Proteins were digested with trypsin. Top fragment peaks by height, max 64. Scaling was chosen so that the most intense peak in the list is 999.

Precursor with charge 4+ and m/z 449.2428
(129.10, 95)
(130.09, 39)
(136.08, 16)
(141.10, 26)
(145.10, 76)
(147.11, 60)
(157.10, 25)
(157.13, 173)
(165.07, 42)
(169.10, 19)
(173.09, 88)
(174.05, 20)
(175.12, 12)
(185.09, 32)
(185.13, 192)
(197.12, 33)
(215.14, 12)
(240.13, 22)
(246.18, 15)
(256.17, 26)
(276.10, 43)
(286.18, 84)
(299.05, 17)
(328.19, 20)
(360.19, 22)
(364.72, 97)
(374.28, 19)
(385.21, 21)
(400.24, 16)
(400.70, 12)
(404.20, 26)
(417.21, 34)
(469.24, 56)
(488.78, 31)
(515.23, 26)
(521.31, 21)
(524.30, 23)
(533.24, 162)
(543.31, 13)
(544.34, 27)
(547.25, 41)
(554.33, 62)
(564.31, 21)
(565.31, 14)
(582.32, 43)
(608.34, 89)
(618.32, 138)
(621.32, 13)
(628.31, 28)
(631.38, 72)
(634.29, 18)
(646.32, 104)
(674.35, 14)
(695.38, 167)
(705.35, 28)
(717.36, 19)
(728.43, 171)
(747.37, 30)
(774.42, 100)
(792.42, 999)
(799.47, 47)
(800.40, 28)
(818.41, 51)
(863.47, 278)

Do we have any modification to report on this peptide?
Yes, it has oxidation on M1 and oxidation on M13.

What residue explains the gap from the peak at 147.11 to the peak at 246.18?
Here the gap is 99.07, a match for valine (V) with its residue mass of 99.07.

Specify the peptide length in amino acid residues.
Residues: 16.

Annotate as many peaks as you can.
147.11 y1 +K
246.18 y2 +V
374.28 y3 +K
521.31 y4 +M(+15.99)
608.34 y5 +S
695.38 y6 +S
792.42 y7 +P
863.47 y8 +A
488.78 y9^2 +L
524.30 y10^2 +A
276.10 b2 +M(+15.99)Q
404.20 b3 +K
533.24 b4 +E
646.32 b5 +I
747.37 b6 +T
818.41 b7 +A
129.10 y1-H2O
130.09 y1-NH3
544.34 y5-CH4SO
631.38 y6-CH4SO
728.43 y7-CH4SO
774.42 y7-H2O
799.47 y8-CH4SO
469.24 b4-CH4SO
582.32 b5-CH4SO
628.31 b5-H2O
800.40 b7-H2O
400.70 b7-H2O^2
141.10 internal-AP-CO
145.10 internal-TA-CO
157.10 internal-PS-CO
157.13 internal-AL-CO
169.10 internal-AP
173.09 internal-TA
185.09 internal-PS
185.13 internal-AL
215.14 internal-IT
256.17 internal-ALA
286.18 internal-ITA
547.25 internal-PSSM(+15.99)K

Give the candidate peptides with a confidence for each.
M(+15.99)QKEITALAPSSM(+15.99)KVK, firm, 99%